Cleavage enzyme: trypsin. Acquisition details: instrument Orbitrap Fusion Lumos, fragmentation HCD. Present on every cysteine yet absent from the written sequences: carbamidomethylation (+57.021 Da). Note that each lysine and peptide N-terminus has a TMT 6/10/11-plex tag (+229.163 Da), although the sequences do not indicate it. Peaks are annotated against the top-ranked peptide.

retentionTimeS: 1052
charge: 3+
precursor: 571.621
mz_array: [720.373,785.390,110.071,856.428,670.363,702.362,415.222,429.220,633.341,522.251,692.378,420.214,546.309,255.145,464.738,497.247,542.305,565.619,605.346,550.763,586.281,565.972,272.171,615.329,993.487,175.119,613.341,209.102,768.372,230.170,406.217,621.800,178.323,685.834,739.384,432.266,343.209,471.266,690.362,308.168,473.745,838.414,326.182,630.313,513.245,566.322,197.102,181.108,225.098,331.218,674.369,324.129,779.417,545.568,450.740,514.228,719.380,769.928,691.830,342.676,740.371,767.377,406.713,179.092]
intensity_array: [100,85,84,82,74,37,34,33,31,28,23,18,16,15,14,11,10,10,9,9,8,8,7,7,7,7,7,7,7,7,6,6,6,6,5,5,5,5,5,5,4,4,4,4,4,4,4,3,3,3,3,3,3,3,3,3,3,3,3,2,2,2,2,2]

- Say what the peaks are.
  720.37 b5
785.39 y8
110.07 imm. H
856.43 y9
670.36 y7
702.36 b5-H2O
429.22 b6 2+
633.34 b4
522.25 b8 2+
692.38 a5
420.21 b6-H2O 2+
546.31 b3
255.15 y2-NH3
464.74 b7 2+
497.25 y10 2+
542.31 y5
565.62 prec-H2O 3+
605.35 a4
550.76 b9 2+
586.28 b10 2+
272.17 y2
615.33 b4-H2O
993.49 y10
175.12 y1
613.34 y6
209.10 int. HA
768.37 y8-NH3
230.17 cleaved tag
621.80 b11 2+
685.83 b12 2+
432.27 b2
343.21 y3
471.27 y4
326.18 y3-NH3
513.25 b8-H2O 2+
197.10 int. SH-CO
181.11 int. HA-CO
225.10 int. SH
331.22 b1
324.13 int. HAN[Deamidated]
691.83 y14 2+

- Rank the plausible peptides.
  TTNSSHAN[Deamidated]GAAQAPR (confidence 99%)

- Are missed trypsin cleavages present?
  None.

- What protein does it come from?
  E3 ubiquitin-protein ligase UBR5 (UBR5, O95071), residues 1698 to 1712.

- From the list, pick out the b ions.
  b1, b2, b3, b4, b5, b6, b7, b8, b9, b10, b11 and b12.